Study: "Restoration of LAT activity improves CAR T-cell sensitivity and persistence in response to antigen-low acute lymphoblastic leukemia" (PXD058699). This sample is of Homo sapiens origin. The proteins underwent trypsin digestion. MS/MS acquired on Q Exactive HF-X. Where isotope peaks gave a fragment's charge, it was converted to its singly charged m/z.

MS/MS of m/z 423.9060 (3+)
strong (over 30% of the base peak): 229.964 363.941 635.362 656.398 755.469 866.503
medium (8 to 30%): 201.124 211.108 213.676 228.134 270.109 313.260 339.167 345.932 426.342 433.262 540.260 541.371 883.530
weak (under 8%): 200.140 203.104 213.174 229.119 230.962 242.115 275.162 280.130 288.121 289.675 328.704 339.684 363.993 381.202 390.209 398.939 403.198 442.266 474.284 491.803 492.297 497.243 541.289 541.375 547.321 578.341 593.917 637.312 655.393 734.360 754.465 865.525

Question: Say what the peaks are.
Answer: 313.260 y2, 426.342 y3, 213.676 y3^2, 541.371 y4, 656.398 y5, 328.704 y5^2, 755.469 y6, 883.530 y7, 442.266 y7^2, 491.803 y8^2, 288.121 b3, 865.525 y7-H2O, 866.503 y7-NH3, 433.262 y7-H2O^2, 547.321 y9-H2O^2, 270.109 b3-H2O, 497.243 b5-H2O, 635.362 precursor^2, 200.140 int. VQ-CO, 201.124 int. EV-CO, 211.108 int. EV-H2O, 228.134 int. VQ, 229.119 int. EV

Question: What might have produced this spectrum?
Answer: GTEVQVDDIK(+4.03)R(+6.02)
Match probability: 99%

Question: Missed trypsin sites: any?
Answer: No missed cleavages.

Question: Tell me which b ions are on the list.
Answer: b3.

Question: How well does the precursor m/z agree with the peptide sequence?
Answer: Theoretical m/z = 423.9063, thus error = -0.6 ppm.

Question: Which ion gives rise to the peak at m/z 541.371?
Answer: mz=541.371; ion=y4; description=the last 4 residues (DIKR), charge 1+